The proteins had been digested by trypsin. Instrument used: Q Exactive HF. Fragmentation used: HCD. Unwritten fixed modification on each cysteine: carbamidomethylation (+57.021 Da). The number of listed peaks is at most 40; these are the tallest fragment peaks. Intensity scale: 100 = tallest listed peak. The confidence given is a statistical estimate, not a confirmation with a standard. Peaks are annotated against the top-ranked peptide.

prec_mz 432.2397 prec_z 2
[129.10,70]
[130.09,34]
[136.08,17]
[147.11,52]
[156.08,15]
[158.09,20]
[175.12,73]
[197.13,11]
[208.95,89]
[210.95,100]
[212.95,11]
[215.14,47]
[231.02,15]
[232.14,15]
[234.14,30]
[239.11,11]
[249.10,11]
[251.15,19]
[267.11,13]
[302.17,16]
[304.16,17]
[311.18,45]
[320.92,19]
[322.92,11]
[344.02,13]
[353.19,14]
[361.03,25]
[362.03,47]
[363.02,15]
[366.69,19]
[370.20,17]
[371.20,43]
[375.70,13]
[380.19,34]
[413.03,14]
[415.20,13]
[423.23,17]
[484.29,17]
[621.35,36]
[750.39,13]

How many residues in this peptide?
A total of 7 residues.

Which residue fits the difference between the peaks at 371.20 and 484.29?
The residue matching the gap of 113.09 is leucine or isoleucine (L/I), residue mass 113.08.

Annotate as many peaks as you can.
{"147.11": "y1", "234.14": "y2", "371.20": "y3", "484.29": "y4", "621.35": "y5", "311.18": "y5++", "750.39": "y6", "375.70": "y6++", "380.19": "b3", "129.10": "y1-H2O", "130.09": "y1-NH3", "353.19": "y3-H2O", "302.17": "y5-H2O++", "366.69": "y6-H2O++", "215.14": "a2"}

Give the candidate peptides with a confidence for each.
LEHLHSK
Confidence: firm, 99%

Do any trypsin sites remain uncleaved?
Zero missed sites.

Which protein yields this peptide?
Dual specificity mitogen-activated protein kinase kinase 6 (MAP2K6, P52564), residues 166 to 172 (shared; other genes: 1).

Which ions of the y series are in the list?
y1, y2, y3, y4, y5 and y6.

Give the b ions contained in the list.
b3.